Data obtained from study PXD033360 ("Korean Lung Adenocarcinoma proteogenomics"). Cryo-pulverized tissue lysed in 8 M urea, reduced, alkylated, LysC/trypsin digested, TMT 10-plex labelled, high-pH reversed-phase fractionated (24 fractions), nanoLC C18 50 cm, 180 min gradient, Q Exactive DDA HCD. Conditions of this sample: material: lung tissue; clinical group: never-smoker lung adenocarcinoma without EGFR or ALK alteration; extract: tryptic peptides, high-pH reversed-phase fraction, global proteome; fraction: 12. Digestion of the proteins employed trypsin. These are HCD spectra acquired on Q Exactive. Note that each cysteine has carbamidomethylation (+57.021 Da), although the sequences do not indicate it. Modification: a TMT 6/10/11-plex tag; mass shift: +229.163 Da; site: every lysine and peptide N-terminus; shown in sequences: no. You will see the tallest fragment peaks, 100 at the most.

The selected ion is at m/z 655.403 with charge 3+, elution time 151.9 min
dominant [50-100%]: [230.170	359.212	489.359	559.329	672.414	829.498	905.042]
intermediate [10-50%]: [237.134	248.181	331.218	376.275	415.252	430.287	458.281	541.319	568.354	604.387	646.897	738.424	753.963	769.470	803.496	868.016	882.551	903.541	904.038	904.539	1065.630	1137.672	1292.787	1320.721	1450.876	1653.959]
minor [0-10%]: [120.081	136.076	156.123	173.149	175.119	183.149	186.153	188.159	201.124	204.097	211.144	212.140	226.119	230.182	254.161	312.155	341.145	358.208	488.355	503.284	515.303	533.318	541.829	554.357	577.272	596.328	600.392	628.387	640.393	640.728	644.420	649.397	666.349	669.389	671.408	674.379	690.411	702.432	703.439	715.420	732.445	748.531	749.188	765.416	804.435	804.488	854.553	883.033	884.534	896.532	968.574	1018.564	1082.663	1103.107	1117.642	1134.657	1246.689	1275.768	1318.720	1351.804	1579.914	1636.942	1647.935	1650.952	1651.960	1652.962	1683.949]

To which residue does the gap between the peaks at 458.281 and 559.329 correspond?
The match is threonine (T): gap 101.048, residue mass 101.048.

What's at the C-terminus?
Lysine [K].

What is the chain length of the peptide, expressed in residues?
13 amino acid residues.

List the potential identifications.
EVTLPLPRPQDLK
Certainty: confident, 99%

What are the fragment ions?
int(LP-CO) = 183.149 | int(VT) = 201.124 | int(LP) = 211.144 | int(PQ) = 226.119 | intact tag = 230.170 | int(PR) = 254.161 | a1 = 331.218 | int(PQD) = 341.145 | b1 = 359.212 | y1 = 376.275 | y5 2+ = 415.252 | a2 = 430.287 | b2 = 458.281 | y2 = 489.359 | y7-NH3 2+ = 533.318 | b3-H2O = 541.319 | y7 2+ = 541.829 | b3 = 559.329 | b8 2+ = 568.354 | y3 = 604.387 | a4 = 644.420 | y9 2+ = 646.897 | parent-H2O 3+ = 649.397 | b4 = 672.414 | y10 2+ = 703.439 | y4-NH3 = 715.420 | y4 = 732.445 | b11 2+ = 738.424 | y11 2+ = 753.963 | b5 = 769.470 | y12 2+ = 803.496 | y5 = 829.498 | a6 = 854.553 | b6 = 882.551 | y6-NH3 = 968.574 | y7-NH3 = 1065.630 | y9-NH3 = 1275.768 | y9 = 1292.787